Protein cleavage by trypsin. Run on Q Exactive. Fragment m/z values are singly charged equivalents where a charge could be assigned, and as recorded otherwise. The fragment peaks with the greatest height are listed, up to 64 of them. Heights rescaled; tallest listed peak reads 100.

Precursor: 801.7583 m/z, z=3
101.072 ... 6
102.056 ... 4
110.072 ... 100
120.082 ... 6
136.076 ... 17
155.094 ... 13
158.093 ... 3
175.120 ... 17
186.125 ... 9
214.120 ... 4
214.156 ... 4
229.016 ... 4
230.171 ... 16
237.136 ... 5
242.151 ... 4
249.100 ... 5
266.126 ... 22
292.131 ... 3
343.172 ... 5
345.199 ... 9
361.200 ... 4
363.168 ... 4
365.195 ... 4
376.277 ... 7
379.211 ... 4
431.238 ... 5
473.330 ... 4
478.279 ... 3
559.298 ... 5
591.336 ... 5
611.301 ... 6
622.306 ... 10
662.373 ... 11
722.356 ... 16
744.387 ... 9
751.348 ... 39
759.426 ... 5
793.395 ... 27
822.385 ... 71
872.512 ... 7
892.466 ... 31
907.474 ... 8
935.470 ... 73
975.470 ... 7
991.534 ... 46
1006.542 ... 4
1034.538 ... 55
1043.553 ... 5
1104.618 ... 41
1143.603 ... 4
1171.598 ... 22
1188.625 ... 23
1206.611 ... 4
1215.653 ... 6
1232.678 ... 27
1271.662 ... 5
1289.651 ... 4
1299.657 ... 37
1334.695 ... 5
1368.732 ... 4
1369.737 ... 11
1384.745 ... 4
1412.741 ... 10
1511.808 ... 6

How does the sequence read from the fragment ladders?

The precursor sits at m/z 801.7583 with charge 3+, so the neutral mass is 2402.253 Da.

y series, C-terminal residue first, counted from water plus a proton (19.018):
y1 175.120: +156.102 = R
y 431.238: +256.118 = perhaps Q + Q
y 559.298: +128.060 = Q
y 722.356: +163.058 = Y
y 793.395: +71.039 = A
y 892.466: +99.071 = V
y 991.534: +99.068 = V
y 1104.618: +113.084 = L/I
y 1232.678: +128.060 = Q
y 1369.737: +137.059 = H
MH+ minus the last y ion: 1033.52 = a gap that this step does not resolve

b ions: N-terminus first, starting mass one proton (1.007):
b1 345.199: +344.192 = D with the terminal +229.16
b3 622.306: +277.107 = possibly N + Y
b4 751.348: +129.042 = E
b5 822.385: +71.037 = A
b6 935.470: +113.085 = L/I
b7 1034.538: +99.068 = V
b8 1171.598: +137.060 = H
b9 1299.657: +128.059 = Q
b10 1412.741: +113.084 = L/I
b11 1511.808: +99.067 = V

That gives (+229.16)-D{277.107}EALVHQLVVAYQ{256.118}R; these steps do not settle the rest. Mass does not tell L from I, so L stands for either.

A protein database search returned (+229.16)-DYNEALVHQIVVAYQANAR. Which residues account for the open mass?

277.107 Da is YN, whose residues add up to 277.106.
256.118 Da is ANA, whose residues add up to 256.117.
Whole peptide: calculated 2402.255 Da, measured 2402.253.

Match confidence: 0.99
Fragment annotation:
110.072  imm H
935.470  b6+
822.385  b5+
1034.538  b7+
991.534  y9+
1104.618  y10+
751.348  b4+
1299.657  b9+
892.466  y8+
793.395  y7+
1232.678  y11+
266.126  int. HQ
1171.598  b8+
136.076  imm Y
175.120  y1+
722.356  y6+
230.171  whole tag
1369.737  y12+
622.306  b3+
1412.741  b10+
345.199  b1+
907.474  a6+
101.072  imm Q
1215.653  y11-NH3+
1511.808  b11+
343.172  y3-NH3+
559.298  y5+
237.136  int. VH
1271.662  a9+
431.238  y4+
242.151  int. QI
379.211  int. HQI
1006.542  a7+
365.195  int. VHQ
1384.745  a10+
214.156  int. QI-CO
102.056  imm E
363.168  int. AYQ
1143.603  a8+
478.279  int. LVHQ
158.093  y1-NH3+
292.131  int. YQ